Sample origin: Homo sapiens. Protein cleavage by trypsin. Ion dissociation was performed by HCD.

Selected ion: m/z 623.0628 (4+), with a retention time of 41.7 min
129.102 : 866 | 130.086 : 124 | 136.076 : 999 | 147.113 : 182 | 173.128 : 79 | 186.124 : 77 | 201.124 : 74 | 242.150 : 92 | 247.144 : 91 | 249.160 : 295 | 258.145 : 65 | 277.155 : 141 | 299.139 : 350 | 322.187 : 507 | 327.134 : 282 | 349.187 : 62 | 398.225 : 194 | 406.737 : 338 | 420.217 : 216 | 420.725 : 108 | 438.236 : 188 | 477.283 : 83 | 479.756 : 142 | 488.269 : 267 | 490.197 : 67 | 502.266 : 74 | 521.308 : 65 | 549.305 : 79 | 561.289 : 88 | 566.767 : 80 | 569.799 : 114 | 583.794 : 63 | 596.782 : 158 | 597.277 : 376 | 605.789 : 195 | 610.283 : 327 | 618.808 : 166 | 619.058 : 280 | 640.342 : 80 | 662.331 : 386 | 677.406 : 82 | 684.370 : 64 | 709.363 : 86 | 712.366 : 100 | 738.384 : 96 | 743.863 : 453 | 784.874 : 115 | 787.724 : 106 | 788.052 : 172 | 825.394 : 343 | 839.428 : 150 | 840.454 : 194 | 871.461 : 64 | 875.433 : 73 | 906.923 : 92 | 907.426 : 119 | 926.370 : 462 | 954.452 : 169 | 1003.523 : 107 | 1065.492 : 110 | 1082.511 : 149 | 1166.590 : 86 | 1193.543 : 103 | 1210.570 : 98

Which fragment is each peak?
147.113 [y1 +K]; 438.236 [y3 +YQ]; 610.283 [y5 +GD]; 738.384 [y6 +K]; 839.428 [y7 +T]; 420.217 [y7²⁺]; 954.452 [y8 +D]; 1082.511 [y9 +Q]; 1210.570 [y10 +Q]; 605.789 [y10²⁺]; 662.331 [y11²⁺ +I]; 743.863 [y12²⁺ +Y]; 825.394 [y13²⁺ +Y]; 906.923 [y14²⁺ +Y]; 787.724 [y19³⁺]; 349.187 [b3 +KYG]; 477.283 [b4 +K]; 840.454 [b7 +SLY]; 1003.523 [b8 +Y]; 502.266 [b8²⁺]; 1166.590 [b9 +Y]; 583.794 [b9²⁺]; 640.342 [b10²⁺ +I]; 129.102 [y1-H2O]; 130.086 [y1-NH3]; 258.145 [y2-NH3]; 1065.492 [y9-NH3]; 1193.543 [y10-NH3]; 596.782 [y10-H2O²⁺]; 597.277 [y10-NH3²⁺]; 618.808 [precursor-NH3⁴⁺]; 173.128 [internal SL-CO]; 186.124 [internal GK]; 201.124 [internal SL]; 242.150 [internal IQ]; 249.160 [internal LY-CO]; 277.155 [internal LY]; 299.139 [internal YY-CO]; 327.134 [internal YY]; 490.197 [internal YYY]; 136.076 [Y immonium]; 619.058 [precursor-NH3⁴⁺ M+1]; 788.052 [y19³⁺ M+1]; 907.426 [y14²⁺ M+1]

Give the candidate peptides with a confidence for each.
KYGKSLYYYIQQDTKGDYQK
Probability: 99%

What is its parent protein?
Annexin A2 (ANXA2, P07355), residues 310 to 329; number of other genes with the same peptide: 1.

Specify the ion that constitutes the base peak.
At m/z 136.076: Y immonium, corresponding to the immonium ion of tyrosine.

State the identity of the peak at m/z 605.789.
The signal at m/z 605.789 is annotated y10²⁺: the last 10 residues (QQDTKGDYQK), charge 2+.